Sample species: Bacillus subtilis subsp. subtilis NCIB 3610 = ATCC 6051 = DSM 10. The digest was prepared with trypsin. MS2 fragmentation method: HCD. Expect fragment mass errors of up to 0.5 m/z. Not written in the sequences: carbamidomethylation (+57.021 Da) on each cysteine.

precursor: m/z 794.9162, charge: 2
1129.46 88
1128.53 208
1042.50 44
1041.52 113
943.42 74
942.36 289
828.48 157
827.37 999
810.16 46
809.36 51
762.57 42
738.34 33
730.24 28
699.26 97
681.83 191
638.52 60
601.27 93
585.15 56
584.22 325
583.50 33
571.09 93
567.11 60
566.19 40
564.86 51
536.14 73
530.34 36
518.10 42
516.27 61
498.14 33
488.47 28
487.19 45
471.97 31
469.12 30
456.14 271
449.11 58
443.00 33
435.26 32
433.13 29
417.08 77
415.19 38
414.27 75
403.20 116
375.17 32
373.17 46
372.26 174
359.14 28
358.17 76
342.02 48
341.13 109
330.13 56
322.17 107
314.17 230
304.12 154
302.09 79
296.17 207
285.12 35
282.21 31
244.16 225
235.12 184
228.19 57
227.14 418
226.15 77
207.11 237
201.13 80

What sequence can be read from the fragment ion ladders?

The precursor ion at m/z 794.9162 carries charge 2+, so its neutral mass is 1587.818 Da.

We read the y series from the C-terminus, starting from water plus a proton (19.018):
y2 244.16: +225.14 = a mass that would fit K/Q + P
y3 372.26: +128.10 = K/Q
y4 487.19: +114.93 = D
y5 601.27: +114.08 = N
y6 730.24: +128.97 = E
y7 827.37: +97.13 = P
y8 942.36: +114.99 = D
y9 1041.52: +99.16 = V
y10 1128.53: +87.01 = S
Step from the final y ion to the whole peptide (MH+): 460.30 = a gap, not read here

With a proton (1.007) as the starting point, the b ladder from the N-terminus reads:
b2 227.14: +226.13 = a mass that would fit E + P, or L/I + L/I
b3 314.17: +87.03 = S

Across the two ladders, b 314.17 to the complement of y 1128.53: 147.13 = F

The steps fix <gap 226.13>SFSVDPEND(K/Q)<gap 225.14>, where a mass stands for residues that they leave open.

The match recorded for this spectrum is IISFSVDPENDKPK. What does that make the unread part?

The gap of 226.13 is II, calculated 226.168.
The gap of 225.14 is PK, calculated 225.148.
The peptide's calculated mass is 1587.814 Da.

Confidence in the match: confident, 99%
Assignments:
y2-H2O	226.15
b2	227.14
y2	244.16
b3-H2O	296.17
b3	314.17
y3	372.26
y3 M+1	373.17
y7++	414.27
y4	487.19
b5-H2O	530.34
y10++	564.86
y5-NH3	584.22
y5-NH3 M+1	585.15
y5	601.27
y12++	681.83
y6	730.24
y13++	738.34
y7-H2O	809.36
y7	827.37
y7 M+1	828.48
y8	942.36
y8 M+1	943.42
y9	1041.52
y9 M+1	1042.50
y10	1128.53
y10 M+1	1129.46